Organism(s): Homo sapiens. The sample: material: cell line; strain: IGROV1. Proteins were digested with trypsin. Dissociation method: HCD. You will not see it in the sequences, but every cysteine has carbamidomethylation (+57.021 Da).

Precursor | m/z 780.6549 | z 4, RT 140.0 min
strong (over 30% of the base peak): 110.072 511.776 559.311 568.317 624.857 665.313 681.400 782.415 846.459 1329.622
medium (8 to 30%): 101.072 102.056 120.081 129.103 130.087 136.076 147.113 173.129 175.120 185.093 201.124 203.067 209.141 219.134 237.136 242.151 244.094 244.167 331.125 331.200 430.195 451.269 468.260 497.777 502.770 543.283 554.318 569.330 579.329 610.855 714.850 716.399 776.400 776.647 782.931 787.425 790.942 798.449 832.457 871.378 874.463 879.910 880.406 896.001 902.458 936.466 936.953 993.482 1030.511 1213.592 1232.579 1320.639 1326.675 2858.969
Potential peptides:
1. RTTPLQTHSIIISDQVPSDQDAHQYLR | firm
PTMs: none; Monoisotopic mass: 3118.5796 Da; Precursor error: +3.5 ppm; Explained intensity: 70%; Bond coverage: 15 of 26; Protein's organism: Homo sapiens; Observed mass: 3118.590 Da; Residues the ladder does not order: R1-T7, S13-Q15, S18-D19, A22-H23, Y25-L26
Fragment assignments: 101.072 [imm Q]; 110.072 [imm H]; 136.076 [imm Y]; 173.129 [int SI-CO]; 175.120 [y1]; 185.093 [int PS]; 201.124 [int SI]; 203.067 [int SD]; 242.151 [int LQ]; 244.094 [int DQ]; 331.125 [int SDQ]; 430.195 [int SDQV]; 451.269 [y3]; 468.260 [b8++]; 502.770 [b9-H2O++]; 511.776 [b9++]; 559.311 [b10-H2O++]; 568.317 [b10++]; 579.329 [y4]; 624.857 [b11++]; 665.313 [y11++]; 681.400 [b12++]; 714.850 [y12++]; 716.399 [b13-NH3++]; 776.400 [precursor-NH3++++]; 776.647 [precursor-NH3++++ iso1]; 787.425 [y6]; 798.449 [b7]; 846.459 [b15++]; 879.910 [y15++]; 880.406 [y15++ iso1]; 896.001 [b16++]; 902.458 [y7]; 936.466 [y16++]; 1030.511 [y8]; 1232.579 [y10]; 1326.675 [b24-NH3++]; 1329.622 [y11]